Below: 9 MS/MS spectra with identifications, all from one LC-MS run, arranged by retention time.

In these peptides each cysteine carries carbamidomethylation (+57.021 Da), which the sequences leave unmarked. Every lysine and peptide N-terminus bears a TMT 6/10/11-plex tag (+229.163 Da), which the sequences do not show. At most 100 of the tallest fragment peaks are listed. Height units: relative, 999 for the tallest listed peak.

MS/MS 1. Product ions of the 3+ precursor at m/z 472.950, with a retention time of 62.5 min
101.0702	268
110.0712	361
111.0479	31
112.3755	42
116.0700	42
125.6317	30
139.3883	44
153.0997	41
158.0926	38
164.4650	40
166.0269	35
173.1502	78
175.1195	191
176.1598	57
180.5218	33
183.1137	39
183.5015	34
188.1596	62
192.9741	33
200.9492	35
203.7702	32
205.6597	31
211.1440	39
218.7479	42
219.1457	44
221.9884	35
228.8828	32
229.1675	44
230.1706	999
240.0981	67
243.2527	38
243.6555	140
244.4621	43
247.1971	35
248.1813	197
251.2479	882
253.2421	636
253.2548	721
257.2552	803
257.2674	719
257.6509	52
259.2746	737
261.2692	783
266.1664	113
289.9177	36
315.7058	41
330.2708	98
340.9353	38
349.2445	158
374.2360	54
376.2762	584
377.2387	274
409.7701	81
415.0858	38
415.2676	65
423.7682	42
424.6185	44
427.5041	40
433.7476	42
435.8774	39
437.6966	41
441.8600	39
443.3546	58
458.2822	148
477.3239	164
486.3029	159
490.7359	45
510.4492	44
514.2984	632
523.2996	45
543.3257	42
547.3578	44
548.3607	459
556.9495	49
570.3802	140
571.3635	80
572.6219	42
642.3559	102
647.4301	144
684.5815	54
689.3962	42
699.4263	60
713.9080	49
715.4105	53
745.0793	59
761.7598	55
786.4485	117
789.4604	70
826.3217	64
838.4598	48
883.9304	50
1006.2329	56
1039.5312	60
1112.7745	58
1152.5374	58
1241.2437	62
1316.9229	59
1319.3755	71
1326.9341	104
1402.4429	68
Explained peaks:
m/z 101.0702: imm Q
m/z 110.0712: imm H
m/z 230.1706: whole tag
m/z 257.6509: b2 2+
m/z 315.7058: y4-NH3 2+
m/z 349.2445: a1
m/z 376.2762: y1
m/z 377.2387: b1
m/z 477.3239: y2
m/z 486.3029: a2
m/z 514.2984: b2
m/z 548.3607: y3
m/z 642.3559: b3
m/z 647.4301: y4
Sequences that fit:
- FHQQVATK - highly likely

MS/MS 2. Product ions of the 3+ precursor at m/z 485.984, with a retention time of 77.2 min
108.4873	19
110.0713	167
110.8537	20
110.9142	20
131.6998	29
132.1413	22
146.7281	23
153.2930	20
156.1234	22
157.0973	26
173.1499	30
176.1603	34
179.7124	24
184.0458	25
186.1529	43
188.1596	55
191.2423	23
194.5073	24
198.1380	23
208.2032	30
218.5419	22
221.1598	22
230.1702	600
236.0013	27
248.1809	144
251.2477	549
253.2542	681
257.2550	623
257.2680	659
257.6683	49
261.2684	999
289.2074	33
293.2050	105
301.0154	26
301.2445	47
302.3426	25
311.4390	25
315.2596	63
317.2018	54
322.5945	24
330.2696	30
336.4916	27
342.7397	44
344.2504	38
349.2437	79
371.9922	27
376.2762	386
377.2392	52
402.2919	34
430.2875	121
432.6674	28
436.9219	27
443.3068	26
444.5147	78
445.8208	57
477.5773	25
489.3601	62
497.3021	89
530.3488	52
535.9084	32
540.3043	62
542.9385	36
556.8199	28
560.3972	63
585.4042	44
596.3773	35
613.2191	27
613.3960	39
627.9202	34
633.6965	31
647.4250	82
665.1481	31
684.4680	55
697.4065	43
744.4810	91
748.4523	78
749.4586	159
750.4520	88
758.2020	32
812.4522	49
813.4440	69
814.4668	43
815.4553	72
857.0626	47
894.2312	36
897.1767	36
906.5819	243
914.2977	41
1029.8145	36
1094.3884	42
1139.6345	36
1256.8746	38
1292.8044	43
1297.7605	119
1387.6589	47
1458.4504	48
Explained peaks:
m/z 230.1702: whole tag
m/z 257.6683: b2 2+
m/z 376.2762: y1
m/z 489.3601: y2
m/z 497.3021: b2-NH3
m/z 560.3972: y3
m/z 585.4042: a3
m/z 596.3773: b3-NH3
m/z 613.3960: b3
m/z 647.4250: y4
m/z 744.4810: y5
Sequences that fit:
- RQVVPSALK - highly likely

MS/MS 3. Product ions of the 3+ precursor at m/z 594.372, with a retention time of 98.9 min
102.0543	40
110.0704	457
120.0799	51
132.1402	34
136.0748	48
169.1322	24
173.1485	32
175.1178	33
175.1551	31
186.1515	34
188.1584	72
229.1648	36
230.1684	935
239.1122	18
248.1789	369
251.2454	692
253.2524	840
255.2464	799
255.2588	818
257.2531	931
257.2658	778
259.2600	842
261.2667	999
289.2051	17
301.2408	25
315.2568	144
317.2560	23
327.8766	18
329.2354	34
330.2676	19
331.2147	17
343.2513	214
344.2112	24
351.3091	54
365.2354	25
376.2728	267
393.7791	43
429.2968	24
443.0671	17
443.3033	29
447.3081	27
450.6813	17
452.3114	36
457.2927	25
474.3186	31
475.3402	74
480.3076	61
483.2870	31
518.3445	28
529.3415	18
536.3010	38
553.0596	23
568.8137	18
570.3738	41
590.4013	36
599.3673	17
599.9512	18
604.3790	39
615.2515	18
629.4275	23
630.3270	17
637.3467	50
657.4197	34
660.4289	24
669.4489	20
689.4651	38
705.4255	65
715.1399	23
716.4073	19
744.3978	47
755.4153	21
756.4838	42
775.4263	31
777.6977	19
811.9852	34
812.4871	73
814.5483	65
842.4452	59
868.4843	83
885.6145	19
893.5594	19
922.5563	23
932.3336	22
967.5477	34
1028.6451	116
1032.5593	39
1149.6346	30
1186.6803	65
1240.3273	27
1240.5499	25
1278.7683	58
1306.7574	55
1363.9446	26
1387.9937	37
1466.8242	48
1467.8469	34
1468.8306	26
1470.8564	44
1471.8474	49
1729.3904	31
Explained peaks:
m/z 102.0543: imm E
m/z 136.0748: imm Y
m/z 230.1684: whole tag
m/z 315.2568: a1
m/z 343.2513: b1
m/z 344.2112: y4-H2O 2+
m/z 376.2728: y1
m/z 429.2968: a2
m/z 457.2927: b2
m/z 475.3402: y2
m/z 604.3790: y3
m/z 705.4255: y4
m/z 814.5483: b3
m/z 868.4843: y5
m/z 967.5477: y6
m/z 1278.7683: a7
m/z 1306.7574: b7
Sequences that fit:
- LNKVYTEVK - highly likely

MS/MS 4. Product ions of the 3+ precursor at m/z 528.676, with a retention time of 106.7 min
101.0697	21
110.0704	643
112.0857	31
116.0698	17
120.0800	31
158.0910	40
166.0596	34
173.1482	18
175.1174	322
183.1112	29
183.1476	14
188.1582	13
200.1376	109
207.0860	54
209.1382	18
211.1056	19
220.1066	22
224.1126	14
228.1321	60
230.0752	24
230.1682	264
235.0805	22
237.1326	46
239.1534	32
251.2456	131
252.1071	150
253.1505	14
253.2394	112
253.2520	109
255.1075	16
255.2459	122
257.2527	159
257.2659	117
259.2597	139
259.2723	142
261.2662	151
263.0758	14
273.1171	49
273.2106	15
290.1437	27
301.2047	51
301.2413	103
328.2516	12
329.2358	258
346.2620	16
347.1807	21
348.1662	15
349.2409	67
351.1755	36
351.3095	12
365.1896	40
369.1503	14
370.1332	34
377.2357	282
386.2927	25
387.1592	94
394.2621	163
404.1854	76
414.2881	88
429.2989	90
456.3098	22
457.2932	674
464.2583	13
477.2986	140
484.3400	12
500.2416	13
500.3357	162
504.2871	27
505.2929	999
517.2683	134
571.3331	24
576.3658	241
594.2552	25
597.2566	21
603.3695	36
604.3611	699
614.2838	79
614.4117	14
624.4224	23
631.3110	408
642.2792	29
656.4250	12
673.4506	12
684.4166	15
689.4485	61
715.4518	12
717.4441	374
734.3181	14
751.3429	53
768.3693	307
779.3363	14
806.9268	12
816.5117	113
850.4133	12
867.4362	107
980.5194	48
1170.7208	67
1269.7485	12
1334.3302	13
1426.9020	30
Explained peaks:
m/z 112.0857: imm R-NH3
m/z 158.0910: y1-NH3
m/z 175.1174: y1
m/z 230.1682: whole tag
m/z 273.2106: a1
m/z 301.2047: b1
m/z 386.2927: a2
m/z 414.2881: b2
m/z 614.4117: y3-NH3
m/z 624.4224: b4
m/z 1170.7208: y8
Sequences that fit:
- ALPLTEVVKR - highly likely

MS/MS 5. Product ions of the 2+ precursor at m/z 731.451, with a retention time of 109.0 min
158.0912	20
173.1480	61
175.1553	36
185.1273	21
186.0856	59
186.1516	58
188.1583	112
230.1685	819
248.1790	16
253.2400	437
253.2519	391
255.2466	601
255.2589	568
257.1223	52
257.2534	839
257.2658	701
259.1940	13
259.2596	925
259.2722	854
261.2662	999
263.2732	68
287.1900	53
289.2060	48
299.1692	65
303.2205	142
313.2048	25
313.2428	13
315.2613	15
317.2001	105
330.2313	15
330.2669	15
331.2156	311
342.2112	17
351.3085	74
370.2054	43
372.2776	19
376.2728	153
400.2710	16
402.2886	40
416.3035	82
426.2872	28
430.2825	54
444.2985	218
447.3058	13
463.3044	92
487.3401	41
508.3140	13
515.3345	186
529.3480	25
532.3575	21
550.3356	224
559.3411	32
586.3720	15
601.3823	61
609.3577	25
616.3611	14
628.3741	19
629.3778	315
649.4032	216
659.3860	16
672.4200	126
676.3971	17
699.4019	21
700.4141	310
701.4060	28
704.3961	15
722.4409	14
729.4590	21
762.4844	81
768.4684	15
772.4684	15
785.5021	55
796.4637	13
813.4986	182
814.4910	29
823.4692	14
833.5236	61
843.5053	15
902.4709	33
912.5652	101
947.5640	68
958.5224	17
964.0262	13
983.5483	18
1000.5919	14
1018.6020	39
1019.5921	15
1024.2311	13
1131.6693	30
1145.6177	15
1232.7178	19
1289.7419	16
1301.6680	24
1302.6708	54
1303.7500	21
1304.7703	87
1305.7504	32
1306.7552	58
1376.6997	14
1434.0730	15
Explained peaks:
m/z 230.1685: whole tag
m/z 257.1223: int. ANA
m/z 299.1692: int. LAN
m/z 303.2205: a1
m/z 331.2156: b1
m/z 370.2054: int. LANA
m/z 376.2728: y1
m/z 416.3035: a2
m/z 426.2872: b2-H2O
m/z 444.2985: b2
m/z 463.3044: y2
m/z 487.3401: a3
m/z 515.3345: b3
m/z 550.3356: y3
m/z 601.3823: a4
m/z 629.3778: b4
m/z 649.4032: y4
m/z 672.4200: a5
m/z 700.4141: b5
m/z 722.4409: prec-H2O 2+
m/z 762.4844: y5
m/z 785.5021: a6
m/z 796.4637: b6-NH3
m/z 813.4986: b6
m/z 833.5236: y6
m/z 912.5652: b7
m/z 947.5640: y7
m/z 1000.5919: y8-H2O
m/z 1018.6020: y8
Sequences that fit:
- TLANAIVSSK - almost certain

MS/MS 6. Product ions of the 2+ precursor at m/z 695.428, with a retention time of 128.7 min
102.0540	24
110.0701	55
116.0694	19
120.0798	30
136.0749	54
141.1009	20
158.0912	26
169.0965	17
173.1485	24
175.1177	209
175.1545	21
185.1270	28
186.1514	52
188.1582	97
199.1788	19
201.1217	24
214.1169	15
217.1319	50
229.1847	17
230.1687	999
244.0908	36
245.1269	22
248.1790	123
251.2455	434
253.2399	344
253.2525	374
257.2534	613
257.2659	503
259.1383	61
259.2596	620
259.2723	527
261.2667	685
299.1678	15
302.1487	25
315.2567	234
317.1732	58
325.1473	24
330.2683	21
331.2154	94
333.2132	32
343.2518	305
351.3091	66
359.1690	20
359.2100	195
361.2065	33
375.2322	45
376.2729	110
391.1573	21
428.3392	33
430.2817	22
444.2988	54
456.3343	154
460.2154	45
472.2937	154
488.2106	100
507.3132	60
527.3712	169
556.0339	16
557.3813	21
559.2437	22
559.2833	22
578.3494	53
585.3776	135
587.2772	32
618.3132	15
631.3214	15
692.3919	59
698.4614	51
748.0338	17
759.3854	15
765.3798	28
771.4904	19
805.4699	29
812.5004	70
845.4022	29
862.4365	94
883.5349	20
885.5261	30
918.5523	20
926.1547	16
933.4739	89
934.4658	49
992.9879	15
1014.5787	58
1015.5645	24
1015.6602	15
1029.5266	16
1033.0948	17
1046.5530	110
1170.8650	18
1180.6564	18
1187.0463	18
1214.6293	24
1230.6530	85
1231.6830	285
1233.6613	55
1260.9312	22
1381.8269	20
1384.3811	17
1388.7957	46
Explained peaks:
m/z 102.0540: imm E
m/z 230.1687: whole tag
m/z 331.2154: a1
m/z 359.2100: b1
m/z 376.2729: y1
m/z 444.2988: a2
m/z 472.2937: b2
m/z 507.3132: y2
m/z 557.3813: a3
m/z 578.3494: y3
m/z 585.3776: b3
m/z 692.3919: y4
m/z 698.4614: b4
m/z 805.4699: y5
m/z 812.5004: b5
m/z 883.5349: b6
m/z 918.5523: y6
m/z 1014.5787: b7
Sequences that fit:
- EILLNAMK - highly likely
Probable second peptide in the scan: LIAPFGGEVTR (2+), giving y1 175.1177, y3 375.2322, b2 456.3343, b3 527.3712, y6 618.3132, y7 765.3798, b5 771.4904, y8 862.4365, y9 933.4739, y10 1046.5530

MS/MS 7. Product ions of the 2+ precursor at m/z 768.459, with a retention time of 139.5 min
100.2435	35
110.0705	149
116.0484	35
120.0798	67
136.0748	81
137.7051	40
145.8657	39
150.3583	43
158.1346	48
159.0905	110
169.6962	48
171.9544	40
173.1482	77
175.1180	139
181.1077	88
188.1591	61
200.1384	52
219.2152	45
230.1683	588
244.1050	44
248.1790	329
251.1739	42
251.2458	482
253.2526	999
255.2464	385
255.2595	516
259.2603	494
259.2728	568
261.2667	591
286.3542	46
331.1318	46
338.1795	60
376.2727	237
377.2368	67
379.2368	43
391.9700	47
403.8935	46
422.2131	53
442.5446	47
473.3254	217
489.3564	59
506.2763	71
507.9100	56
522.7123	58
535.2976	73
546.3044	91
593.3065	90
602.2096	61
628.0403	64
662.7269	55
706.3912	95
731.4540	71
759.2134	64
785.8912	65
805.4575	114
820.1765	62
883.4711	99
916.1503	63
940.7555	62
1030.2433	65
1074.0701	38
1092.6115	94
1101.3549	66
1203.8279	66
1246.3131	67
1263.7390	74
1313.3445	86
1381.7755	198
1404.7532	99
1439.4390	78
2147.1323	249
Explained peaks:
m/z 120.0798: imm F
m/z 230.1683: whole tag
m/z 376.2727: y1
m/z 377.2368: b1
m/z 489.3564: y2
m/z 506.2763: b2
m/z 593.3065: b3
m/z 706.3912: b4
m/z 731.4540: y4
m/z 805.4575: b5
Sequences that fit:
- FESLVNQIK - highly likely

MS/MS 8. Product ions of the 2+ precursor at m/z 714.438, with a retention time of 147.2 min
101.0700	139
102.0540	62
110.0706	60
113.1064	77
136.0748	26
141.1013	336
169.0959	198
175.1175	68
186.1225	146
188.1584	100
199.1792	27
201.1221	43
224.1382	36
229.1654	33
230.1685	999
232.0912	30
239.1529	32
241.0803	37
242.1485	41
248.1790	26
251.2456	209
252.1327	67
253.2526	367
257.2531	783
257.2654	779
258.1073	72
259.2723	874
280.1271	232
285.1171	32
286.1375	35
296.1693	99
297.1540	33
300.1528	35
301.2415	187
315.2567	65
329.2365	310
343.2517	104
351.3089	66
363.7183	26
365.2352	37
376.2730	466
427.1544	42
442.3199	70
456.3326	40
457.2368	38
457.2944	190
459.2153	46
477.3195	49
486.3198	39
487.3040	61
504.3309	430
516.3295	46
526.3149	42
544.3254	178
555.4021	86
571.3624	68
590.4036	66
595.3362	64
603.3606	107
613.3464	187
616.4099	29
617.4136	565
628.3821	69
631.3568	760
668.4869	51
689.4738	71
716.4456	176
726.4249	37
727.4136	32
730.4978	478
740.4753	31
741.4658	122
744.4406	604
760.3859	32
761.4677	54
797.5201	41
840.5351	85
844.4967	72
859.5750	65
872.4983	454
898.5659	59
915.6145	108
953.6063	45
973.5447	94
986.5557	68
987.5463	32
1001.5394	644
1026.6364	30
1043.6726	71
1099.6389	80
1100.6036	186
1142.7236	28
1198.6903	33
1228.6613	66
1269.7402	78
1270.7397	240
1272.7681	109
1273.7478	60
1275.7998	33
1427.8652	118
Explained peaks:
m/z 102.0540: imm E
m/z 175.1175: y1
m/z 230.1685: whole tag
m/z 301.2415: a1
m/z 329.2365: b1
m/z 442.3199: b2
m/z 555.4021: b3
m/z 668.4869: b4
m/z 760.3859: y7
m/z 797.5201: b5
m/z 898.5659: b6
m/z 986.5557: y9
m/z 1099.6389: y10
m/z 1427.8652: prec
Sequences that fit:
- VILLETLGNAR - highly likely

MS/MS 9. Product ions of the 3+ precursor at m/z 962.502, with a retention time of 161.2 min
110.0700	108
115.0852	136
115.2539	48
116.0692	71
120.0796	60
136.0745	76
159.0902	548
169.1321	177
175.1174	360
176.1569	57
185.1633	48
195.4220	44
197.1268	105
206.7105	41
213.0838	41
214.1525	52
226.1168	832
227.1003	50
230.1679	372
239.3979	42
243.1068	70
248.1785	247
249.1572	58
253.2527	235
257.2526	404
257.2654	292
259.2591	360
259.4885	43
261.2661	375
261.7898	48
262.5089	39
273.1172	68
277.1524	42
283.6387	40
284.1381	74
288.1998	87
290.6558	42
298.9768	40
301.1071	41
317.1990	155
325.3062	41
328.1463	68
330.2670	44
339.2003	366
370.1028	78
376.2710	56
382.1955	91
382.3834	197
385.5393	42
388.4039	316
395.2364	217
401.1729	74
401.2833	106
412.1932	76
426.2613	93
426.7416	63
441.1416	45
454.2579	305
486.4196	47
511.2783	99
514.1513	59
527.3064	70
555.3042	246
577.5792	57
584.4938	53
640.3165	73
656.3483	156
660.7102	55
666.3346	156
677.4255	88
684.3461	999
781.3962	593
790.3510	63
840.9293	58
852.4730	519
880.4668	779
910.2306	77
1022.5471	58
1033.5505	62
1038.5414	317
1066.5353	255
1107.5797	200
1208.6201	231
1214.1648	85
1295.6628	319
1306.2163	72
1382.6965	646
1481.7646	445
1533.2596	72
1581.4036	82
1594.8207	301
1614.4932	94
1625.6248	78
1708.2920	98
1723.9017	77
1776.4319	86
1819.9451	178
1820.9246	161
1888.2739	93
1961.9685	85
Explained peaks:
m/z 110.0700: imm H
m/z 136.0745: imm Y
m/z 159.0902: imm W
m/z 169.1321: int. PV-CO
m/z 175.1174: y1
m/z 197.1268: int. PV
m/z 226.1168: int. PQ
m/z 227.1003: int. EP
m/z 230.1679: whole tag
m/z 243.1068: int. NQ
m/z 249.1572: int. YI-CO
m/z 273.1172: int. TGN
m/z 277.1524: int. YI
m/z 284.1381: int. WP
m/z 288.1998: y2
m/z 317.1990: b1
m/z 328.1463: int. TEP
m/z 339.2003: int. PQI
m/z 382.1955: b5-H2O 2+
m/z 401.1729: int. TGNQ
m/z 401.2833: y3
m/z 412.1932: int. WPQ
m/z 426.2613: a2
m/z 454.2579: b2
m/z 527.3064: a3
m/z 555.3042: b3
m/z 656.3483: a4
m/z 666.3346: b4-H2O
m/z 677.4255: y5
m/z 684.3461: b4
m/z 781.3962: b5
m/z 852.4730: a6
m/z 880.4668: b6
m/z 1033.5505: y8-NH3
m/z 1038.5414: a7
m/z 1066.5353: b7
m/z 1107.5797: y9
m/z 1295.6628: y11
m/z 1382.6965: y12
m/z 1481.7646: y13
m/z 1819.9451: y16
Sequences that fit:
- SHTEPVWPQIVSSTGNQMYIILR - almost certain

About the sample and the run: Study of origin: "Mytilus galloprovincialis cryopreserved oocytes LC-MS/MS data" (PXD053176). Sample origin: Mytilus galloprovincialis. Conditions of this sample: material: oocytes; multiplexed conditions: seawater control, DMSO 1.5 M, ethylene glycol 1.5 M, each cryoprotectant with flash freezing or monitored slow freezing; fraction: 7. Digestion of the proteins employed trypsin. Source instrument: LTQ Orbitrap Elite.